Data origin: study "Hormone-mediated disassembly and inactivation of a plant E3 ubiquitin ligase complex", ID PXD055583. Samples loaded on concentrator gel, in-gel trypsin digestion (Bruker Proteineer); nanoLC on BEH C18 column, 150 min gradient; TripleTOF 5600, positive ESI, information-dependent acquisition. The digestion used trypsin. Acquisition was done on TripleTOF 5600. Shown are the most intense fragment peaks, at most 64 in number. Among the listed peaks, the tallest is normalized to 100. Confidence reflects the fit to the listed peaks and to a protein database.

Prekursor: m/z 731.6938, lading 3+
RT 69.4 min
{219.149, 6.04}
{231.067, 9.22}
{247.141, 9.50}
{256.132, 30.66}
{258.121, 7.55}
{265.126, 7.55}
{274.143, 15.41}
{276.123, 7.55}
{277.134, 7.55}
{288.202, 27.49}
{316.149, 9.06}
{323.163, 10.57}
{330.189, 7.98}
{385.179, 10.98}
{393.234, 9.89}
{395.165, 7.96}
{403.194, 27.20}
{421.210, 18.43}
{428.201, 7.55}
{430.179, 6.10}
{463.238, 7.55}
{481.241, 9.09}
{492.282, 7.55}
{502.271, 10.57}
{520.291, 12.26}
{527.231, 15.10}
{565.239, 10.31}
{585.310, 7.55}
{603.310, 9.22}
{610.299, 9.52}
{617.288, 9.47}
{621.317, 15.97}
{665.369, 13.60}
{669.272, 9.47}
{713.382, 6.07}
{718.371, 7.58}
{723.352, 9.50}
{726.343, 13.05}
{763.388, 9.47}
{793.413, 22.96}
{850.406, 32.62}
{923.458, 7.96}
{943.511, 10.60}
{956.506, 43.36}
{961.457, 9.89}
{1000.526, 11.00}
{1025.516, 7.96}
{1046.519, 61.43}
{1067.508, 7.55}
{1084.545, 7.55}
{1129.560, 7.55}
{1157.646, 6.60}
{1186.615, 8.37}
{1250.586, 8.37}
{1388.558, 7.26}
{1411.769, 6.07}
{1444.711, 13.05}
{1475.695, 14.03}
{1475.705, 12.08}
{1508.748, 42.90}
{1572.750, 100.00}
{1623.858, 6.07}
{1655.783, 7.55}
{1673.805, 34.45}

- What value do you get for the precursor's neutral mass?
  2192.060 Da, from (m/z − 1.00728) × 3.

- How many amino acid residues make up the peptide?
  Residues: 20.

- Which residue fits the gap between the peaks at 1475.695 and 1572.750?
  Spacing 97.055 -> proline (P), residue mass 97.053.

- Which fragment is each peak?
  256.132 (b3-H2O), 274.143 (b3), 403.194 (b4-H2O), 421.210 (b4), 430.179 (internal PQGM[+15.9949]), 502.271 (b5-H2O), 527.231 (internal PPQGM[+15.9949]), 603.310 (b6-H2O), 617.288 (y11-NH3++), 621.317 (b6), 718.371 (b7), 763.388 (y6), 850.406 (y7), 1000.526 (b10), 1046.519 (y9), 1129.560 (y10-CH4SO), 1250.586 (y11), 1475.695 (y13), 1508.748 (y14-CH4SO), 1572.750 (y14), 1655.783 (y15-H2O), 1673.805 (y15)

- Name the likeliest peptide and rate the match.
  SSVFVTPPQGM[+15.9949]PVSQSWSQK
Probability: 0.99
Alternative assignments: none in contention

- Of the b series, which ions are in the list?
  b3, b4, b6, b7 and b10.

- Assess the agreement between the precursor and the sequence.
  Error +1.1 ppm vs. calculated m/z 731.6930.

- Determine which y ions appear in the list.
  y6, y7, y9, y11, y13, y14 and y15.

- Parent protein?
  Coatomer subunit alpha-1 (At1g62020, Q94A40), residues 898 to 917; number of other genes with the same peptide: 3.